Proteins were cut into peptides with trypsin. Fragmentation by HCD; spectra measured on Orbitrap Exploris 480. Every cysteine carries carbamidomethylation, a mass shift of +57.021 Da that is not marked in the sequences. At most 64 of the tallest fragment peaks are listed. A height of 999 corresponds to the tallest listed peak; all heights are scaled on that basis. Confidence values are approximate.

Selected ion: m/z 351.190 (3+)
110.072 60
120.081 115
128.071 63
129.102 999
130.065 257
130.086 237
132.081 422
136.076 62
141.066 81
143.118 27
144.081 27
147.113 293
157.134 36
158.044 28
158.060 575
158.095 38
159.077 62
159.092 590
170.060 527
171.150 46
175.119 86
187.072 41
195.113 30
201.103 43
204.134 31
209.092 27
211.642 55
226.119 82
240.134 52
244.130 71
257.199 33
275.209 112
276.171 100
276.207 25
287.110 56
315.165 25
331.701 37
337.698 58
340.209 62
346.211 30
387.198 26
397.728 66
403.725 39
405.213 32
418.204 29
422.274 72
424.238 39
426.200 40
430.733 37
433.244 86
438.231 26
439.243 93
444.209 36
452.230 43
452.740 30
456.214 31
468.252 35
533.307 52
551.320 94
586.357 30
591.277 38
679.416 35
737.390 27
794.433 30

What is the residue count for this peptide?
Peptide length = 8 residues.

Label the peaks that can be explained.
m/z 147.113: y(1)
m/z 275.209: y(2)
m/z 422.274: y(3)
m/z 211.642: y(3)++
m/z 551.320: y(4)
m/z 679.416: y(5)
m/z 340.209: y(5)++
m/z 794.433: y(6)
m/z 397.728: y(6)++
m/z 433.244: y(7)++
m/z 129.102: y(1)-H2O
m/z 130.086: y(1)-NH3
m/z 257.199: y(2)-H2O
m/z 533.307: y(4)-H2O
m/z 331.701: y(5)-NH3++
m/z 424.238: y(7)-H2O++
m/z 315.165: int ADK
m/z 405.213: int KEF
m/z 444.209: int ADKE
m/z 120.081: imm F
m/z 159.092: imm W

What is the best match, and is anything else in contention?
WADKEFKK
How sure: near certain
Runners-up: none

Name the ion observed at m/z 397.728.
The peak at m/z 397.728 is assigned to y(6)++, which represents the last 6 residues (DKEFKK), charge 2+.

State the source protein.
Small ribosomal subunit protein uS12 (S23, Q66SV4), residues 22 to 29.

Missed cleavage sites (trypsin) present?
2 left uncut: after K4 and K7.